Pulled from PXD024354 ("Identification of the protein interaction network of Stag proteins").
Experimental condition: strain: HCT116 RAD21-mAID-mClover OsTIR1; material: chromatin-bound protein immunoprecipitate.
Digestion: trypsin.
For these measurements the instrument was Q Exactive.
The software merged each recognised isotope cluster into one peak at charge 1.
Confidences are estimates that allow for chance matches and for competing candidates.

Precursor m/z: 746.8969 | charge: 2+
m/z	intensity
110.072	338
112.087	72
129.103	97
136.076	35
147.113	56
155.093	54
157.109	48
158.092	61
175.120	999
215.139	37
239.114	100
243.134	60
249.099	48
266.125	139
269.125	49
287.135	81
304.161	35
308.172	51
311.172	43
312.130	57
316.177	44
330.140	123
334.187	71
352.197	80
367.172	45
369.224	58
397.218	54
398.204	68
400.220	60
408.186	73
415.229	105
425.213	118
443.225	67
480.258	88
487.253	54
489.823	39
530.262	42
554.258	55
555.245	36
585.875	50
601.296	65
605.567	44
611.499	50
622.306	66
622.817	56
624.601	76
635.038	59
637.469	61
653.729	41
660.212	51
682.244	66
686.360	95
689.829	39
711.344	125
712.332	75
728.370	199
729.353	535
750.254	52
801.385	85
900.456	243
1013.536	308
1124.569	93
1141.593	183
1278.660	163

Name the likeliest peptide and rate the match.
ITHQIVDRPGQQT
Reliability: near certain

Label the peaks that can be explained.
110.07 -> imm H | 112.09 -> imm R-NH3 | 215.14 -> b2 | 334.19 -> b3-H2O | 352.20 -> b3 | 367.17 -> internal-THQ | 480.26 -> b4 | 530.26 -> y5 | 686.36 -> y6 | 801.39 -> y7 | 900.46 -> y8 | 1013.54 -> y9 | 1124.57 -> y10-NH3 | 1141.59 -> y10 | 1278.66 -> y11

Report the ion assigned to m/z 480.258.
m/z 480.258 is labelled b4, which refers to the first 4 residues (ITHQ), charge 1+.

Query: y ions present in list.
y5, y6, y7, y8, y9, y10 and y11.

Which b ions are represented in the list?
b2, b3 and b4.

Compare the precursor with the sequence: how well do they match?
The m/z calculates to 746.8970, so the error is -0.1 ppm.